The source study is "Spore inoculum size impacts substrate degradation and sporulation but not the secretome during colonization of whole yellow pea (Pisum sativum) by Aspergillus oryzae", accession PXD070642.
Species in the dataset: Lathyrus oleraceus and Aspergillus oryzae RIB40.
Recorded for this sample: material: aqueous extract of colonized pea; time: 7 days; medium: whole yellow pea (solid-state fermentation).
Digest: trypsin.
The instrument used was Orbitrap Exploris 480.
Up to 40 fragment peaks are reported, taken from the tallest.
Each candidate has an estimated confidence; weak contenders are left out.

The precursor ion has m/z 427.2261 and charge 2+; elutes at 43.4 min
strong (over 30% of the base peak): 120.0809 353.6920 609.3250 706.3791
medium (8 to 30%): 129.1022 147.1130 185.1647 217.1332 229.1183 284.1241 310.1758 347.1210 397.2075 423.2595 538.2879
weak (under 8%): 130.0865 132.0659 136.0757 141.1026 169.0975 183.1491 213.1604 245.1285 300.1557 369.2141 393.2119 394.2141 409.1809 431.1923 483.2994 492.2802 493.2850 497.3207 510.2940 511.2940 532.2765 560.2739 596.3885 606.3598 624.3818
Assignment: FPADLYK
Conf.: 0.99
Other candidates: n/a
Elemental formula: C42H60N8O11
Precursor error: -0.6 ppm
Explained intensity: 83%
Protein match: DNA, SC038 (AO090038000471, Q2U2F8)
Organism: Aspergillus oryzae
Observed mass: 852.438 Da
Order not shown by the fragments: none
Fragment ions: 120.0809 [imm. F] | 129.1022 [y1-H2O] | 130.0865 [y1-NH3] | 136.0757 [imm. Y] | 141.1026 [int PA-CO] | 147.1130 [y1] | 169.0975 [int PA] | 217.1332 [a2] | 229.1183 [int DL] | 245.1285 [b2] | 284.1241 [int PAD] | 300.1557 [int ADL] | 310.1758 [y2] | 353.6920 [y6^2] | 397.2075 [int PADL] | 423.2595 [y3] | 431.1923 [b4] | 538.2879 [y4] | 560.2739 [int PADLY] | 609.3250 [y5] | 706.3791 [y6]